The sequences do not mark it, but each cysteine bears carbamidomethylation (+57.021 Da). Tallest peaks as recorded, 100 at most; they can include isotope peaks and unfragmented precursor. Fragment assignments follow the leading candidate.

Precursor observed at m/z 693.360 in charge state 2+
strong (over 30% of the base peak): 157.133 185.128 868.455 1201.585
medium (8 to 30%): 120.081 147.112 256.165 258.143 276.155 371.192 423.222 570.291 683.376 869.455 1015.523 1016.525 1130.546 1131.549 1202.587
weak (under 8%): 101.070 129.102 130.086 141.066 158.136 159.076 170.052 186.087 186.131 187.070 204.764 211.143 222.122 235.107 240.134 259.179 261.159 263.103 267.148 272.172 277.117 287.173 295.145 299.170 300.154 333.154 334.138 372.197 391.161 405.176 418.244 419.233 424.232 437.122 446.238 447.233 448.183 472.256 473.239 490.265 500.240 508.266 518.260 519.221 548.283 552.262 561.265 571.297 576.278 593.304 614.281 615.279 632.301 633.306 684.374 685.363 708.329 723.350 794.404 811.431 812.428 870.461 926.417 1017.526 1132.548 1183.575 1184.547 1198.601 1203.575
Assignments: 101.07: immonium Q, 120.08: immonium F, 129.10: y1-18, 130.09: y1-17, 147.11: y1, 157.13: a2, 158.14: a2 13C, 159.08: AD-28 internal, 185.13: b2, 186.09: GQ internal, 186.13: b2 13C, 187.07: AD internal, 235.11: DF-28 internal, 256.17: b3, 258.14: y2-18, 261.16: LF internal, 263.10: DF internal, 267.15: FF-28 internal, 276.16: y2, 277.12: FE internal, 295.15: FF internal, 299.17: GQL internal, 300.15: LAD internal, 333.15: FGQ internal, 334.14: ADF internal, 371.19: b4, 372.20: b4 13C, 391.16: ADFG internal, 423.22: y3, 446.24: FGQL internal, 448.18: DFGQ internal, 490.27: a5, 508.27: y8(2+), 518.26: b5, 570.29: y4, 571.30: y4 13C, 683.38: y5, 684.37: y5 13C, 794.40: y6-17, 811.43: y6, 812.43: y6 13C, 868.46: y7, 869.46: y7 13C, 870.46: y7 13C2, 1015.52: y8, 1016.53: y8 13C, 1017.53: y8 13C2, 1130.55: y9, 1131.55: y9 13C, 1132.55: y9 13C2, 1183.58: y10-18, 1201.59: y10, 1202.59: y10 13C
Proposed peptide: ALADFGQLFFEK, high, 99%
Theoretical neutral mass: 1384.7027 Da | Matched intensity: 89% | Cleavages seen: 10 of 11 | Precursor neutral mass: 1384.705 Da

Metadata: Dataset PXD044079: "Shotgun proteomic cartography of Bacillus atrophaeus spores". Species: Bacillus atrophaeus ATCC 9372. Sample conditions: strain: ATCC 9372; material: spores; extract: SDS-PAGE single band, trypsin digest. Protease used: trypsin. These spectra were measured on Q Exactive HF.